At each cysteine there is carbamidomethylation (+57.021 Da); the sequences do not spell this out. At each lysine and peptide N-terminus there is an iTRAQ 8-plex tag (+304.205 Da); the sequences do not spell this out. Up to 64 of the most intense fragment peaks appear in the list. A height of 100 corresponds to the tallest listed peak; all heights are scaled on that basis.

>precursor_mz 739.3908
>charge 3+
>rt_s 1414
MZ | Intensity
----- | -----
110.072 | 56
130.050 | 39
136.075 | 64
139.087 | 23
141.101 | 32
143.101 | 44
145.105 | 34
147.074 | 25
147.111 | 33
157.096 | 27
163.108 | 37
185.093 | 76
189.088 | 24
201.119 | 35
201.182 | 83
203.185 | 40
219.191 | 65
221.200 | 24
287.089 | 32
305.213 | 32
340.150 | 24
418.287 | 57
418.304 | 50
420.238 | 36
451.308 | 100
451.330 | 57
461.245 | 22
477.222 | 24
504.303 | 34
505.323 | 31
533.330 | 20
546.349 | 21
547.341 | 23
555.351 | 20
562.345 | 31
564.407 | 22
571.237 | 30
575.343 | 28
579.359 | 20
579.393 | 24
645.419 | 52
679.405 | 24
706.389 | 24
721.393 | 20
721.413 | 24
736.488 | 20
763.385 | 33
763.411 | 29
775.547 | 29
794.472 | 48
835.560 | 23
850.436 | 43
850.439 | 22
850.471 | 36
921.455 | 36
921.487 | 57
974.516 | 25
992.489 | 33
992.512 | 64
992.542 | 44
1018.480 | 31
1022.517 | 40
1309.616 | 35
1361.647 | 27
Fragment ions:
whole tag: 305.21
b1: 418.30
b2: 505.32
y2-NH3: 562.35
b4: 721.41
y4: 794.47
b5: 850.44
b6: 921.49
b7-H2O: 974.52
b7: 992.51
b10: 1309.62
First choice: ISSEEAAMEGISQQK (prob. 99%)
Modifications: only the fixed ones
Calculated mass: 2215.1616 Da
Protein: Protein FATTY ACID EXPORT 1 (Ahy_A06g026820, A0A445CLP7)
Species: Arachis hypogaea
Observed mass: 2215.151 Da

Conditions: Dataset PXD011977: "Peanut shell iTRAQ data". Sample species: Arachis hypogaea. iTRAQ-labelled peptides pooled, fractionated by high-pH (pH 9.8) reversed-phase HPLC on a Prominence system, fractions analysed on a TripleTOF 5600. Enzymatic digestion was performed using trypsin. These spectra were measured on TripleTOF 5600.